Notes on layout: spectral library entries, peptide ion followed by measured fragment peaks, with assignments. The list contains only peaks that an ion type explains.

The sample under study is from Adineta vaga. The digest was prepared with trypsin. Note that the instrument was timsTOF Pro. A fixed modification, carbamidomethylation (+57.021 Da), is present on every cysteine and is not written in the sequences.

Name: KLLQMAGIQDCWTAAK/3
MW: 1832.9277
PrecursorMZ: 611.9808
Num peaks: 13
390.238 257 y4
481.212 220 y8-H2O(2+)
490.221 142 y8(2+)
576.310 150 y5
614.368 512 b5
685.406 193 b6
736.349 182 y6
742.425 999 b7
827.517 87 a8
851.373 832 y7
855.513 424 b8
962.405 489 y8-NH3
979.435 560 y8
Match probability: 99%

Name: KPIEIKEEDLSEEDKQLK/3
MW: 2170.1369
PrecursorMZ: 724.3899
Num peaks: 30
340.189 252 internal-PIE
371.231 250 y3-NH3
451.255 119 b4-NH3
468.282 181 b4
484.281 160 b8(2+)
488.748 218 y8(2+)
500.273 213 internal-EIKE
516.350 240 y4
541.794 343 b9(2+)
581.370 246 b5
598.322 357 b10(2+)
631.381 243 y5
641.845 189 b11(2+)
667.328 120 y11(2+)
667.834 173 y11(2+) iso1
681.690 606 y17(3+)
718.387 612 precursor-H2O(3+)
718.714 999 precursor-NH3(3+)
760.421 277 y6
795.890 140 y13(2+)
852.436 135 y14(2+)
889.461 117 y7
890.471 121 y7 iso1
916.960 252 y15(2+)
973.505 348 y16(2+)
976.495 830 y8
1013.019 150 b17(2+)
1013.527 361 y17-NH3(2+)
1022.031 707 y17(2+)
1082.573 121 b9
Match probability: 99%

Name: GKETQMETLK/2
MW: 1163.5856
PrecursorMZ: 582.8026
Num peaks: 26
297.154 145 b3-H2O
315.166 171 b3
361.245 148 y3
362.141 82 internal-MET
399.188 39 b4-NH3
416.211 102 b4
472.278 44 y4-H2O
490.287 225 y4
544.271 86 b5
545.283 100 y9-H2O(2+)
554.294 204 y9(2+)
573.795 185 precursor-H2O(2+)
574.293 310 precursor-NH3(2+)
621.329 438 y5
732.370 65 y6-NH3
749.390 254 y6
804.348 59 b7
832.430 54 y7-H2O
850.436 818 y7
887.387 47 b8-H2O
905.412 81 b8
961.464 161 y8-H2O
962.448 58 y8-NH3
979.476 999 y8
1001.478 53 b9-NH3
1018.498 79 b9
Match probability: 99%

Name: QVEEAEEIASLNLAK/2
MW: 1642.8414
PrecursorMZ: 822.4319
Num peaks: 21
340.150 156 b3-NH3
401.202 113 internal-EIAS
428.253 319 y4-NH3
445.276 134 y4
469.192 128 b4-NH3
486.224 148 b4
540.229 282 b5-NH3
558.362 107 y5
645.395 359 y6
669.275 109 b6-NH3
716.428 847 y7
798.319 212 b7-NH3
813.424 913 precursor-H2O(2+)
813.922 999 precursor-NH3(2+)
815.345 245 b7
829.518 279 y8
958.561 379 y9
1087.601 351 y10
1158.638 314 y11
1287.681 119 y12
1416.724 264 y13
Match probability: 99%

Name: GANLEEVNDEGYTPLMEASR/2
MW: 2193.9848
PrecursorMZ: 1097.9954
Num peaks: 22
333.191 261 y3
462.226 170 y4
485.237 266 b5
593.277 225 y5
614.283 268 b6
695.332 99 b7-H2O
696.324 129 b7-NH3
713.349 346 b7
803.409 999 y7
810.364 64 b8-NH3
904.457 348 y8
942.423 163 b9
1033.981 91 y18(2+)
1054.424 64 b10-NH3
1071.452 114 b10
1088.998 159 precursor-H2O(2+)
1089.485 618 precursor-NH3(2+)
1124.549 147 y10
1253.587 104 y11
1392.587 77 b13
1393.601 97 b13 iso1
1482.659 115 y13
Match probability: 99%